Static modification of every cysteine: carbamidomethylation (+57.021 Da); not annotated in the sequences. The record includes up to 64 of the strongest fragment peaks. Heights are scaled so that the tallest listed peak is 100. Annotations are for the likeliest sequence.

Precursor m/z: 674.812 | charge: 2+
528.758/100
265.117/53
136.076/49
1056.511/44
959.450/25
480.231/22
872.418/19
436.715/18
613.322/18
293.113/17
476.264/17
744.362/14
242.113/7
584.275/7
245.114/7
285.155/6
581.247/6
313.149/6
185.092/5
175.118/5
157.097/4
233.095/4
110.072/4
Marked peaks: 175.12 -> y1, 476.26 -> y4, 613.32 -> y5, 744.36 -> y6, 872.42 -> y8, 436.72 -> y8²⁺, 959.45 -> y9, 480.23 -> y9²⁺, 1056.51 -> y10, 528.76 -> y10²⁺, 293.11 -> b2, 584.28 -> y11-H2O²⁺, 265.12 -> a2, 157.10 -> int. PS-CO, 185.09 -> int. PS, 242.11 -> int. PSG, 313.15 -> int. PSGA, 581.25 -> int. PSGAMH, 110.07 -> immonium H, 136.08 -> immonium Y
Possible peptides:
* YEPSGAMHGIMR (99%)
PTMs: none; Calculated monoisotopic mass: 1347.6064 Da; From protein: Threonine--tRNA ligase (thrS, B8GZS7); Residues: 370-381; Measured neutral mass: 1347.609 Da

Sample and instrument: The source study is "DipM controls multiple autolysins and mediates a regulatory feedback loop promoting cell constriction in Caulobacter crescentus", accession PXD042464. The analysed material came from Caulobacter vibrioides. The proteins had been digested by trypsin. The instrument was Q Exactive Plus, and the fragmentation method was HCD.